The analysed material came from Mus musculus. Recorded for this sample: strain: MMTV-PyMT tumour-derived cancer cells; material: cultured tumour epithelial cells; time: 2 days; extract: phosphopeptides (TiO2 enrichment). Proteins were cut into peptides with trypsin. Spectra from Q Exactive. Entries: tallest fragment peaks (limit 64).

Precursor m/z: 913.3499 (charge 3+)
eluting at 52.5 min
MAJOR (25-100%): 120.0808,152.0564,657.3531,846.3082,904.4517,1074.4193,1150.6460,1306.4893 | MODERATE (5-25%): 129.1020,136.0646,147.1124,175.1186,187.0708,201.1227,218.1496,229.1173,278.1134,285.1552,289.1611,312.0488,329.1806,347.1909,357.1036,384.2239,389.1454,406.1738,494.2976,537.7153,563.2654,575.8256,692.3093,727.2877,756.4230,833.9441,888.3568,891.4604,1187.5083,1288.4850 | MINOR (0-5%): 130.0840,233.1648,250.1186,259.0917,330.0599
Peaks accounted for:
  120.0808 imm F
  129.1020 y1-H2O
  130.0840 y1-NH3
  147.1124 y1
  187.0708 b2
  201.1227 y2-NH3
  218.1496 y2
  229.1173 int DI
  259.0917 int EE
  329.1806 y3-H2O
  347.1909 y3
  537.7153 b10++
  563.2654 y5
  692.3093 y6
  727.2877 y13-H3PO4++
  846.3082 b8
  1074.4193 b10
  1187.5083 b11
  1306.4893 y12-H3PO4
Peptide call: ADAKDDDDIDLFGS[+79.9663]DDEEESEEAK
Assignment confidence: highly likely, 90%
Formula: C107H161N26O56P
Theoretical neutral mass: 2737.0287 Da
Precursor error: -0.3 ppm
Intensity explained: 45%
Backbone bonds with an ion: 9 of 23
Peptide ends: one end was not made by the enzyme